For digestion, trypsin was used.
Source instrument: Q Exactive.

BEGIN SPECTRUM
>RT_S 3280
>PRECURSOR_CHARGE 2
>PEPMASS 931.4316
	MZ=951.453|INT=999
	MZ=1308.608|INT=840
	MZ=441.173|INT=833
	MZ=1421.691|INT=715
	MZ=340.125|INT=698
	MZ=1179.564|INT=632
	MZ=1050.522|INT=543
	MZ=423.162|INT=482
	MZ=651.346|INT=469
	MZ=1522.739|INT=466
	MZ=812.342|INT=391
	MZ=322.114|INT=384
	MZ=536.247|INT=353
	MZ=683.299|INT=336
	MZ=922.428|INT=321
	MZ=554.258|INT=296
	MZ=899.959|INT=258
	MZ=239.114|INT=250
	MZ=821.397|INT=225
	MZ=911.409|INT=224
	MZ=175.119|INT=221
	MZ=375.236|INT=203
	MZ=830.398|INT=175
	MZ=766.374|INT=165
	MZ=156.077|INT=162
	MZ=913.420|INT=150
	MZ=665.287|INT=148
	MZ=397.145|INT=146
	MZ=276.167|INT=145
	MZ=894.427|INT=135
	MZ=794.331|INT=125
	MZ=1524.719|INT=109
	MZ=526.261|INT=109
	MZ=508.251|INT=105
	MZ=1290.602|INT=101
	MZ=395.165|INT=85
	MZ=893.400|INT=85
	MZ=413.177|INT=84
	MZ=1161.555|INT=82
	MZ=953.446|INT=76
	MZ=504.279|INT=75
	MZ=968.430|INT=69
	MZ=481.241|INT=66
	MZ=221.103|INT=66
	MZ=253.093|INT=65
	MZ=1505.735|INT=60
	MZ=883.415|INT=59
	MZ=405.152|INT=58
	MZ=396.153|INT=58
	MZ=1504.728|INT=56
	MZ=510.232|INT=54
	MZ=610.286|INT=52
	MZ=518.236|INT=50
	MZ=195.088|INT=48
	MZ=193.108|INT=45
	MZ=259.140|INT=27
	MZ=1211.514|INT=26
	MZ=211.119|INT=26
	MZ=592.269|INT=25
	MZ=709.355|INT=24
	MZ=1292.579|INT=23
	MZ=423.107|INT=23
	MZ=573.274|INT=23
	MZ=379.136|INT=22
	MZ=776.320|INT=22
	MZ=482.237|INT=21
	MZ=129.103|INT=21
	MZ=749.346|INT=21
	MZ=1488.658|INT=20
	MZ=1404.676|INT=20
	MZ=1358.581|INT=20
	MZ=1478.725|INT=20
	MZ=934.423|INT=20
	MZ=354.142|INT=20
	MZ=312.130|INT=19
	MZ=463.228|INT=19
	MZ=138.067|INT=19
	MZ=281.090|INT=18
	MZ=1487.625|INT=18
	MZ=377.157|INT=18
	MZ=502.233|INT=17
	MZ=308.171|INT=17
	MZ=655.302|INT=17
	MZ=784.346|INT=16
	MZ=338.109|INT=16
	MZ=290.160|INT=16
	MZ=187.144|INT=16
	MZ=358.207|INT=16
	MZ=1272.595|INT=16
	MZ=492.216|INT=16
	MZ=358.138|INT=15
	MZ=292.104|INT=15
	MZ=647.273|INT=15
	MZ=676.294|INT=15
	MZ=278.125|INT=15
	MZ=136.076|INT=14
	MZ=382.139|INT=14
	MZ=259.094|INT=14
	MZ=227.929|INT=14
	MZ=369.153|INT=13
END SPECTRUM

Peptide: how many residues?
16 residues in total.

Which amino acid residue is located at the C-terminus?
The residue is arginine (R).

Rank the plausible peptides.
SDHTLEEVGQDFEVTR
Confidence: 0.99
Other contenders: nothing close

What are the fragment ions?
- y1 +R, 175.119
- y2 +T, 276.167
- y3 +V, 375.236
- y4 +E, 504.279
- y5 +F, 651.346
- y6 +D, 766.374
- y7 +Q, 894.427
- y8 +G, 951.453
- y9 +V, 1050.522
- y10 +E, 1179.564
- y11 +E, 1308.608
- y12 +L, 1421.691
- y13 +T, 1522.739
- y14 2+ +H, 830.398
- b3 +SDH, 340.125
- b4 +T, 441.173
- b5 +L, 554.258
- b6 +E, 683.299
- b7 +E, 812.342
- b8 +V, 911.409
- b9 +G, 968.430
- b11 +QD, 1211.514
- b12 +F, 1358.581
- b13 +E, 1487.625
- y2-NH3, 259.140
- y3-NH3, 358.207
- y6-NH3, 749.346
- y8-NH3, 934.423
- y10-H2O, 1161.555
- y11-H2O, 1290.602
- y12-NH3, 1404.676
- y13-H2O, 1504.728
- y14-H2O 2+, 821.397
- b3-H2O, 322.114
- b4-H2O, 423.162
- b5-H2O, 536.247
- b6-H2O, 665.287
- b7-H2O, 794.331
- b8-H2O, 893.400
- a3, 312.130
- a4, 413.177
- a5, 526.261
- a6, 655.302
- a7, 784.346
- a8, 883.415
- precursor-H2O 2+, 922.428
- int HT-CO, 211.119
- int HT-H2O, 221.103
- int HT, 239.114
- int DH, 253.093
- int EE, 259.094
- int DHT, 354.142
- int HTLE, 481.241
- y13-H2O isotope, 1505.735